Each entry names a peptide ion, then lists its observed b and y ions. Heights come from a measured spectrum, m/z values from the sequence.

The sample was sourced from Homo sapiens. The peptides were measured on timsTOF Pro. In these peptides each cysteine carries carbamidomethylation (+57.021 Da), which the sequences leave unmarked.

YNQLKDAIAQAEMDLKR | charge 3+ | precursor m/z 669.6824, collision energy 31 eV
406.172 : 599 "b3"
416.298 : 320 "y3"
509.272 : 626 "b9 2+"
531.325 : 120 "y4"
573.301 : 986 "b10 2+"
608.820 : 679 "b11 2+"
662.365 : 693 "y5"
680.848 : 506 "y12 2+"
762.378 : 333 "b6"
791.408 : 413 "y6"
801.438 : 999 "y14 2+"
833.415 : 466 "b7"
862.445 : 373 "y7"
946.499 : 613 "b8"
990.504 : 613 "y8"
1017.536 : 626 "b9"
1061.541 : 133 "y9"
1145.595 : 826 "b10"

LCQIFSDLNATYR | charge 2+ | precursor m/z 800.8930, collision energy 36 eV
338.182 : 999 "y2"
402.181 : 715 "b3"
439.230 : 259 "y3"
515.265 : 579 "b4"
624.310 : 542 "y5"
662.333 : 321 "b5"
737.394 : 567 "y6"
852.421 : 123 "y7"
939.453 : 518 "y8"
1086.521 : 370 "y9"
1199.605 : 296 "y10"

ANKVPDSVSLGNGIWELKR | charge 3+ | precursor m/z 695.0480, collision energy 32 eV
314.182 : 526 "b3"
366.214 : 999 "y5 2+"
413.251 : 567 "b4"
416.298 : 594 "y3"
510.303 : 297 "b5"
545.341 : 338 "y4"
636.857 : 607 "y11 2+"
729.907 : 891 "y13 2+"
811.431 : 135 "b8"
835.947 : 243 "y15 2+"
885.481 : 554 "y16 2+"
901.525 : 283 "y7"
949.528 : 149 "y17 2+"
1011.547 : 324 "b10"
1015.568 : 770 "y8"
1072.590 : 283 "y9"
1239.633 : 446 "b13"
1272.706 : 567 "y11"

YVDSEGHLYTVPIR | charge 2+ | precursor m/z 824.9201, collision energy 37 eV
263.139 : 140 "b2"
288.203 : 145 "y2"
378.166 : 159 "b3"
385.256 : 999 "y3"
465.198 : 100 "b4"
484.324 : 373 "y4"
585.372 : 427 "y5"
594.241 : 182 "b5"
651.262 : 171 "b6"
748.435 : 854 "y6"
788.321 : 333 "b7"
861.519 : 478 "y7"
901.405 : 293 "b8"
998.578 : 265 "y8"
1055.600 : 353 "y9"
1064.468 : 213 "b9"
1165.516 : 154 "b10"
1184.642 : 148 "y10"
1264.584 : 248 "b11"
1271.674 : 137 "y11"
1386.701 : 230 "y12"
1474.721 : 140 "b13"
1485.770 : 114 "y13"

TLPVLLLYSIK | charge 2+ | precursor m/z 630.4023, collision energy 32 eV
347.229 : 999 "y3"
510.292 : 446 "y4"
524.344 : 191 "b5"
623.376 : 999 "y5"
736.460 : 425 "y6"
849.544 : 595 "y7"
948.613 : 213 "y8"
1045.666 : 850 "y9"

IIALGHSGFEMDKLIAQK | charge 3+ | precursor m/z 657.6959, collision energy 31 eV
298.213 : 552 "b3"
346.208 : 448 "y3"
459.293 : 489 "y4"
473.773 : 468 "y8 2+"
538.294 : 822 "y9 2+"
572.377 : 343 "y5"
605.377 : 593 "b6"
636.308 : 208 "b12 2+"
640.339 : 250 "y11 2+"
683.855 : 728 "y12 2+"
692.409 : 406 "b7"
700.356 : 458 "b13 2+"
700.472 : 593 "y6"
752.385 : 999 "y13 2+"
756.898 : 468 "b14 2+"
780.896 : 281 "y14 2+"
815.499 : 708 "y7"
837.438 : 593 "y15 2+"
848.958 : 406 "b16 2+"
872.956 : 219 "y16 2+"
896.499 : 187 "b9"
929.498 : 281 "y17 2+"
946.539 : 385 "y8"
1025.542 : 552 "b10"
1222.650 : 260 "y10"
1271.609 : 343 "b12"
1279.672 : 801 "y11"
1366.703 : 94 "y12"
1399.704 : 198 "b13"

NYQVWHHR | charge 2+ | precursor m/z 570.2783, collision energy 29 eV
278.114 : 928 "b2"
312.178 : 442 "y2"
406.172 : 585 "b3"
449.237 : 571 "y3"
505.241 : 828 "b4"
635.316 : 999 "y4"
734.385 : 771 "y5"
828.379 : 371 "b6"
862.443 : 757 "y6"
965.438 : 328 "b7"
1025.506 : 271 "y7"

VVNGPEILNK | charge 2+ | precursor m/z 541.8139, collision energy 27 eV
261.156 : 960 "y2"
313.187 : 934 "b3"
370.208 : 337 "b4"
374.240 : 337 "y3"
487.324 : 285 "y4"
616.366 : 493 "y5"
713.419 : 661 "y6"
770.441 : 298 "y7"
884.484 : 999 "y8"
983.552 : 311 "y9"

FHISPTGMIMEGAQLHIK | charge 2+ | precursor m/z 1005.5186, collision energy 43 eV
285.135 : 664 "b2"
397.256 : 228 "y3"
398.219 : 999 "b3"
485.251 : 322 "b4"
510.340 : 268 "y4"
582.303 : 342 "b5"
638.398 : 382 "y5"
683.351 : 235 "b6"
740.373 : 275 "b7"
766.457 : 429 "y7"
871.413 : 60 "b8"
895.500 : 148 "y8"
1026.540 : 148 "y9"
1115.538 : 60 "b10"
1139.624 : 241 "y10"
1244.580 : 396 "b11"
1301.602 : 134 "b12"
1428.734 : 235 "y13"
1525.786 : 161 "y14"
1612.819 : 134 "y15"
1613.781 : 181 "b15"